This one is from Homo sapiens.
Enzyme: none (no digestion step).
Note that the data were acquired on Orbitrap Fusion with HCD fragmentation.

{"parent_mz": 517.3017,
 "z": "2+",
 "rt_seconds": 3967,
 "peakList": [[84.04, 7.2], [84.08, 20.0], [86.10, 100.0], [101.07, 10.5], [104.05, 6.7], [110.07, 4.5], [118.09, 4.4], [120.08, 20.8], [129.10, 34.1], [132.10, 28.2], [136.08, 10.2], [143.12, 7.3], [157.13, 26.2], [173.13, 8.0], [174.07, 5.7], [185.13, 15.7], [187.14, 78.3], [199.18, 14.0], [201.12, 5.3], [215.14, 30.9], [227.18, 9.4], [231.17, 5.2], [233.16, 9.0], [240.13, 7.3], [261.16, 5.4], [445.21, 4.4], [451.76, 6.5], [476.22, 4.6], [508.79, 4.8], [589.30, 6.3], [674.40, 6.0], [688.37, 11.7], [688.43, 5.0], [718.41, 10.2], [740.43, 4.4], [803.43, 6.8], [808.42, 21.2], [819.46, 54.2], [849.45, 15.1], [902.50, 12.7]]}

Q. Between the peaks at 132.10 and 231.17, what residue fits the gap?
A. The separation is 99.07, consistent with valine (V) at residue mass 99.07.

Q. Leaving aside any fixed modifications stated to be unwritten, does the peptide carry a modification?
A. None to report.

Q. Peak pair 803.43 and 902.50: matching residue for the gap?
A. The step is 99.07; valine (V) has residue mass 99.07 and matches it.

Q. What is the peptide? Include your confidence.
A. TIMEKSLVL (near certain, 99%)

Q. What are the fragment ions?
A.
| m/z | ion |
|---|---|
| 84.04 | immonium E-H2O |
| 84.08 | immonium K-NH3 |
| 86.10 | immonium L/I |
| 104.05 | immonium M |
| 132.10 | y1 |
| 173.13 | internal-SL-CO |
| 187.14 | a2 |
| 201.12 | internal-SL |
| 215.14 | b2 |
| 231.17 | y2 |
| 451.76 | b8²⁺ |
| 476.22 | internal-MEKS |
| 508.79 | prec-NH3²⁺ |
| 688.43 | y6 |
| 803.43 | b7 |
| 819.46 | y7 |
| 902.50 | b8 |

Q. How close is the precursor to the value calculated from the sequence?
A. We calculate m/z 517.3017, so the error is -0.1 ppm.

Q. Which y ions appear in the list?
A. y1, y2, y6 and y7.

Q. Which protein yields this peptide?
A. Dermatan-sulfate epimerase (DSE, Q9UL01), residues 238 to 246.